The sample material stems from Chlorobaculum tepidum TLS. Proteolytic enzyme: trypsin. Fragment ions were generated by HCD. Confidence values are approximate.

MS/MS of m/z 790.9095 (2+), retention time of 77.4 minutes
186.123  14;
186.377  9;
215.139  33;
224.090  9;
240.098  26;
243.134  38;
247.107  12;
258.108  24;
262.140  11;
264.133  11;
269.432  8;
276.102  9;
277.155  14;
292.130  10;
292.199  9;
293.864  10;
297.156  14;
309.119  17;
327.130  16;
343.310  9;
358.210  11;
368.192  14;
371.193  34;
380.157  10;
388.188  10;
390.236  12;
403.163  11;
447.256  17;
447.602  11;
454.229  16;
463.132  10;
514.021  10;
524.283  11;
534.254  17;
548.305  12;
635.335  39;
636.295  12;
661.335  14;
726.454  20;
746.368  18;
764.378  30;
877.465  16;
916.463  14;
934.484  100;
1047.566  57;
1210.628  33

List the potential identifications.
IEQYLGIESTGKDK
Estimated probability: 99%

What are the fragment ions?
{"y9": 934.484, "y10": 1047.566, "y6": 635.335, "b2": 243.134, "b3": 371.193, "a2": 215.139, "y11": 1210.628, "y7": 764.378, "EQ-H2O internal": 240.098, "EQ internal": 258.108, "y7-H2O": 746.368, "y4": 447.256, "b4": 534.254, "y8": 877.465, "YL internal": 277.155, "GK internal": 186.123, "y12-NH3 2+": 661.335, "y3": 390.236, "y5": 548.305, "y2": 262.140, "QY-CO internal": 264.133, "y10 2+": 524.283, "QY internal": 292.130}

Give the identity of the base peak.
The m/z 934.484 peak is y9, meaning the last 9 residues (GIESTGKDK), charge 1+.

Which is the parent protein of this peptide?
Outer membrane lipoprotein BamD-like domain-containing protein (CT0640, Q8KEP6), residues 93 to 106.